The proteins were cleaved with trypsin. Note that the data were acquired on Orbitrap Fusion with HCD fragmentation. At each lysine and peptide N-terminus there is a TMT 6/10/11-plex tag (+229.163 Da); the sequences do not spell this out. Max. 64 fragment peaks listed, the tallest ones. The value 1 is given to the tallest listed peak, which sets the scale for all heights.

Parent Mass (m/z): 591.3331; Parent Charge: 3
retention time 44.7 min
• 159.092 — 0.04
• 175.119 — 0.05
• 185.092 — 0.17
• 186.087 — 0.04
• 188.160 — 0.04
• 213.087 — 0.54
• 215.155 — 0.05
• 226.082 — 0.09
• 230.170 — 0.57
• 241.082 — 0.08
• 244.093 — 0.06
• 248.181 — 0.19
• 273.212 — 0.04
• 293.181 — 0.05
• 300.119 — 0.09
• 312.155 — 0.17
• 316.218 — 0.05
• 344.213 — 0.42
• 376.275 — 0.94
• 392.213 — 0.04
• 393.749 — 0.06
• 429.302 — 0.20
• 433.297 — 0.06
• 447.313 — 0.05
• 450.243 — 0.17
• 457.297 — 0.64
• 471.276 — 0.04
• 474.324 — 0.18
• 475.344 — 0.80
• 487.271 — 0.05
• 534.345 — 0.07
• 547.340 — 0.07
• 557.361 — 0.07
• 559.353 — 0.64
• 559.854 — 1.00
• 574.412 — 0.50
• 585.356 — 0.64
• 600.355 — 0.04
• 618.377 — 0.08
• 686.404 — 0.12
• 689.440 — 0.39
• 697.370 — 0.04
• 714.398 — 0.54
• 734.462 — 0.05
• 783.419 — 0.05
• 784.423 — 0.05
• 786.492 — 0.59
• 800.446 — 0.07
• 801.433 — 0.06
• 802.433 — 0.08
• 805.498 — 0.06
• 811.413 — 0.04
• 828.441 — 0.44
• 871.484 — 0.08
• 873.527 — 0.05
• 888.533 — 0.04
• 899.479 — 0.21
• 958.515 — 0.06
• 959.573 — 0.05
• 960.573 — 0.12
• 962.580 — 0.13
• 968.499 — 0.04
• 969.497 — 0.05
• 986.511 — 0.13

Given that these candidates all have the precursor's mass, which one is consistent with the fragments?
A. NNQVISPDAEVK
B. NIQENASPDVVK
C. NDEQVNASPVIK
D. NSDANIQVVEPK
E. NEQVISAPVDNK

Pick B, NIQENASPDVVK. Matched b and y ions by option: 3 for A, 14 for B, 2 for C, 2 for D and 2 for E.

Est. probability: 90%
Assigned peaks: SP internal at 185.092 | NA internal at 186.087 | PD internal at 213.087 | EN-H2O internal at 226.082 | cleaved tag at 230.170 | EN internal at 244.093 | SPD internal at 300.119 | PDV internal at 312.155 | a1 at 316.218 | b1 at 344.213 | y1 at 376.275 | y5^2 at 393.749 | a2 at 429.302 | b2 at 457.297 | y2 at 475.344 | a3 at 557.361 | y3 at 574.412 | b3 at 585.356 | a4 at 686.404 | y4 at 689.440 | b4-NH3 at 697.370 | b4 at 714.398 | y5 at 786.492 | a5 at 800.446 | b5-NH3 at 811.413 | b5 at 828.441 | a6 at 871.484 | y6 at 873.527 | b6 at 899.479 | a7 at 958.515 | b7-H2O at 968.499 | b7-H2O isotope at 969.497 | b7 at 986.511